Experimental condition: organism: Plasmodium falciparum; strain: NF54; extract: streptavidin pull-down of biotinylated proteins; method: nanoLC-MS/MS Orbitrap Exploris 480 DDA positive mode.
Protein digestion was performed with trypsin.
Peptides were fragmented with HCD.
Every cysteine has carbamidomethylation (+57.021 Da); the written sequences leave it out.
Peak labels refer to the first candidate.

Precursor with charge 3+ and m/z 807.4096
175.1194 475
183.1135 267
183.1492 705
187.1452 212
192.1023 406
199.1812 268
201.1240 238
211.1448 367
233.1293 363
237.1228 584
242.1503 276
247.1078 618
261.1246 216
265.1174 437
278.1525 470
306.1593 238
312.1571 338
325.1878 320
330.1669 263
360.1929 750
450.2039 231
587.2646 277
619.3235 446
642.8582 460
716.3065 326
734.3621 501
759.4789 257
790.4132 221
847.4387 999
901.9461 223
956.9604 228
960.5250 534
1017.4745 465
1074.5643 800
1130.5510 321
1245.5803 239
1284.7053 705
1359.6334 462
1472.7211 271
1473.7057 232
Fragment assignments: y2 (278.1525); y4 (450.2039); y5 (587.2646); y6 (716.3065); y9 (1017.4745); y10 (1130.5510); y11 (1245.5803); y12 (1359.6334); y13 (1472.7211); b2 (265.1174); y2-NH3 (261.1246); y17-NH3^2 (956.9604); b2-H2O (247.1078); b3-H2O (360.1929); a2 (237.1228); int. SEL-H2O (312.1571); int. SEL (330.1669)
Candidates, best first:
#1 YTILQSELLNDLSTIEHGDMK, probability 99%
Elemental formula: C105H170N26O37S
Error: +5.3 ppm
Explained intensity: 41%
Bond coverage: 10 of 20
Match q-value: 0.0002
Observed mass: 2419.207 Da
Order not fixed by the main ion series: Y1-T2, I3-L8, S13-I15, G18-D19, M20-K21